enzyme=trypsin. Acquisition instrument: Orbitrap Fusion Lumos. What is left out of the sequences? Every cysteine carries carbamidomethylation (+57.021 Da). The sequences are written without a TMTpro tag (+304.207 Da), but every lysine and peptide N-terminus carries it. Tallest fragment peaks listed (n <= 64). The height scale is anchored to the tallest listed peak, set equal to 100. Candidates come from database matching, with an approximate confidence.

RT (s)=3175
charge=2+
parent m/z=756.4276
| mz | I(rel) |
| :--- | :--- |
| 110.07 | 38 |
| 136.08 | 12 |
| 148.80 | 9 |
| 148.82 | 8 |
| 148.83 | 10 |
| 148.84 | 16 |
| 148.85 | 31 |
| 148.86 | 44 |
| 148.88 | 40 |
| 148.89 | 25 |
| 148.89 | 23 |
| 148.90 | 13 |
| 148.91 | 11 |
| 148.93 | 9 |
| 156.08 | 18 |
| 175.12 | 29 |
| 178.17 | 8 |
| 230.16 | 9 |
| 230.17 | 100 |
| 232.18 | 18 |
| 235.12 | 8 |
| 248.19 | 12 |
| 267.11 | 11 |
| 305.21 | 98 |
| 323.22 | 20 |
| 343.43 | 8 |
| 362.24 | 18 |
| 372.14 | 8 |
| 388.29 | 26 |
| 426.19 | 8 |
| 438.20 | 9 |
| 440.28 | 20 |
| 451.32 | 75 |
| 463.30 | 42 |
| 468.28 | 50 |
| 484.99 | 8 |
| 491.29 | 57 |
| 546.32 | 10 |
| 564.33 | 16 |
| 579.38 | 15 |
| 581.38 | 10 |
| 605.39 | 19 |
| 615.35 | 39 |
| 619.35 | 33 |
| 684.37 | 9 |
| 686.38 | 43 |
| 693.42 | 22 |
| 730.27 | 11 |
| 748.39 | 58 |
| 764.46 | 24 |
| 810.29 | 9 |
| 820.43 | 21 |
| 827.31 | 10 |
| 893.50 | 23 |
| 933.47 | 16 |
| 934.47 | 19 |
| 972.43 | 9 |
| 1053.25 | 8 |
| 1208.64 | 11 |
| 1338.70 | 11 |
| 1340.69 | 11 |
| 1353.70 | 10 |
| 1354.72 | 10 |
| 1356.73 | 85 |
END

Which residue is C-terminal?
Lysine [K].

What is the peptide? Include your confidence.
{"WQEANQK": "99%"}

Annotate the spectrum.
305.21: intact tag, 451.32: y1, 463.30: a1, 491.29: b1, 579.38: y2, 619.35: b2, 693.42: y3, 748.39: b3, 764.46: y4, 893.50: y5, 933.47: b5, 934.47: b5 13C

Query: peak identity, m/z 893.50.
m/z 893.50 = y5; the last 5 residues (EANQK), charge 1+.

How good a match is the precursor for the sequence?
The computed m/z is 756.4267; the error is therefore +1.1 ppm.

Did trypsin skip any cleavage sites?
No.

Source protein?
Mitotic spindle assembly checkpoint protein MAD1 (Mad1l1, Q9WTX8), residues 201 to 207.